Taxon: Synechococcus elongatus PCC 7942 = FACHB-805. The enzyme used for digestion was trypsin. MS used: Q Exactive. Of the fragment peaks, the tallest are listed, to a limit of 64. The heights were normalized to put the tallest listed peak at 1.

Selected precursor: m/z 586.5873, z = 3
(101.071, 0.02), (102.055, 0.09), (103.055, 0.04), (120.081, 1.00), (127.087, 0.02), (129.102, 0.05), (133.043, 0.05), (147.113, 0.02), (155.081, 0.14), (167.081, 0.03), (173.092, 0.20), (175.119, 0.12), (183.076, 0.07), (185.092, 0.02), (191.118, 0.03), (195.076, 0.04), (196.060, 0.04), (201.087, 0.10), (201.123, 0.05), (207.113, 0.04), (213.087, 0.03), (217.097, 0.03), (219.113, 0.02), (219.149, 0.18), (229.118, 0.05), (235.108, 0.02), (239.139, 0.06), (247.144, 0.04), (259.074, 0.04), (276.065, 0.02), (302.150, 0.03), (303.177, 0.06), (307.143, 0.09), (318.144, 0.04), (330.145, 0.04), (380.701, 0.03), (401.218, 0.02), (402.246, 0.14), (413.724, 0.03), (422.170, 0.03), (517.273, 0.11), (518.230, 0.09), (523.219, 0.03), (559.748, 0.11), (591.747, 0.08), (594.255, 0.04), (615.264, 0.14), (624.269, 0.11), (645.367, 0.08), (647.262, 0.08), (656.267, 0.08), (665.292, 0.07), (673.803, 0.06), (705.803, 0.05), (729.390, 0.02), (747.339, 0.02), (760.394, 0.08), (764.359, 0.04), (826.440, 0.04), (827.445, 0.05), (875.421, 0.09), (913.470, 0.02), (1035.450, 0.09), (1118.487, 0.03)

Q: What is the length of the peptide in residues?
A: Number of residues: 14.

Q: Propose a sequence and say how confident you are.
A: EAFVEM[+15.9949]C[+57.0215]DDKDVQR - 99%

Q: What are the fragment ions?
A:
immonium Q	101.071
a(1)	102.055
immonium F	120.081
immonium C(cam)	133.043
a(2)	173.092
y(1)	175.119
b(2)-18	183.076
int(AF-28)	191.118
b(2)	201.087
int(VE-28)	201.123
int(AF)	219.113
int(FV-28)	219.149
int(VE)	229.118
int(FV)	247.144
int(C[+57.0215]D)	276.065
y(2)	303.177
b(3)-18	330.145
y(6)^2+	380.701
y(3)	402.246
y(4)	517.273
y(8)^2+	518.230
int(FVEM[+15.9949])	523.219
y(9)-64^2+	559.748
y(9)^2+	591.747
y(10)-64^2+	624.269
y(5)	645.367
y(10)-18^2+	647.262
y(10)^2+	656.267
y(11)-64^2+	673.803
y(11)^2+	705.803
y(6)	760.394
y(7)	875.421
y(8)	1035.450
y(9)-64	1118.487

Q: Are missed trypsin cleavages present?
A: n = 1; after K10.